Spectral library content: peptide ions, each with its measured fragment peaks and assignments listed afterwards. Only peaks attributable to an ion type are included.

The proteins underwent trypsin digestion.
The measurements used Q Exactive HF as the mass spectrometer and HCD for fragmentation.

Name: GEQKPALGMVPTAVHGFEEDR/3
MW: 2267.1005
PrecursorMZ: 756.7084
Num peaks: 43
110.0719 12 immonium H
120.0816 4 immonium F
141.1031 5 PA-CO internal
143.1185 3 LG-CO internal
159.0772 14 a2
169.0976 14 PA internal
171.1131 4 LG internal
175.1191 16 y1
187.0715 16 b2
257.1615 10 QK internal
282.1816 8 PAL internal
290.1464 10 y2
297.1194 4 b3-H2O
302.1544 4 LGM internal
315.1306 14 b3
339.2037 10 PALG internal
425.2137 4 b4-H2O
445.1943 16 y7^2+
470.2443 24 PALGM internal
494.7290 4 y8^2+
530.2512 4 y9^2+
569.3122 19 PALGMV internal
629.2965 25 y11^2+
678.8325 5 y12^2+
695.2959 6 y5
724.4039 4 b7
752.3188 35 y6
772.8668 4 y14^2+
781.4228 11 b8
829.4106 4 y15^2+
889.3807 41 y7
912.4586 13 b9
913.4550 24 y17^2+
988.4478 13 y8
1011.5303 16 b10
1059.4824 8 y9
1160.5325 7 y10
1239.5732 4 y11-H2O
1240.5684 5 y11-NH3
1257.5872 100 y11
1356.6515 10 y12
1379.7465 4 b14
1544.7139 6 y14
Estimated probability: 99%